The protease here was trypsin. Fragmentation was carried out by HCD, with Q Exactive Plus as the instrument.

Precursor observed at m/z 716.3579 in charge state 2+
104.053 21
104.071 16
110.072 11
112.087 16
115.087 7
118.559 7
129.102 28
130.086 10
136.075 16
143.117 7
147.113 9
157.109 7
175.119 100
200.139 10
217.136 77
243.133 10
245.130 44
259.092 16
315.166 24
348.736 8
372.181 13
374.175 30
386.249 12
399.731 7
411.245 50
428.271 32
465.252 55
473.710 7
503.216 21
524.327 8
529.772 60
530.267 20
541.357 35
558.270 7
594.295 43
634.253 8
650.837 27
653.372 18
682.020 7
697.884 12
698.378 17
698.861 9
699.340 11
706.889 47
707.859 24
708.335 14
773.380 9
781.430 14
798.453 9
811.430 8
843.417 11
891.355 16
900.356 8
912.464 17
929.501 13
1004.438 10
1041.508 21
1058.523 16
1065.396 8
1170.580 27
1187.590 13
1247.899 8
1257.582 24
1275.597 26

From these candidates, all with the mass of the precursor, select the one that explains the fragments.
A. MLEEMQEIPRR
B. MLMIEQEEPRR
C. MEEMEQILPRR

A

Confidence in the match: very high
Annotated peaks:
104.053 → Imm-M
112.087 → Imm-R-NH3
157.109 → y1-H2O
175.119 → y1
217.136 → a2
243.133 → internal LE
245.130 → b2
259.092 → internal EE
374.175 → b3
399.731 → y6^2+
411.245 → y3-NH3
428.271 → y3
465.252 → y7^2+
503.216 → b4
524.327 → y4-NH3
529.772 → y8^2+
541.357 → y4
594.295 → y9^2+
634.253 → b5
650.837 → y10^2+
653.372 → y5-NH3
781.430 → y6-NH3
798.453 → y6
891.355 → b7
912.464 → y7-NH3
929.501 → y7
1004.438 → b8
1041.508 → y8-NH3
1187.590 → y9
1257.582 → b10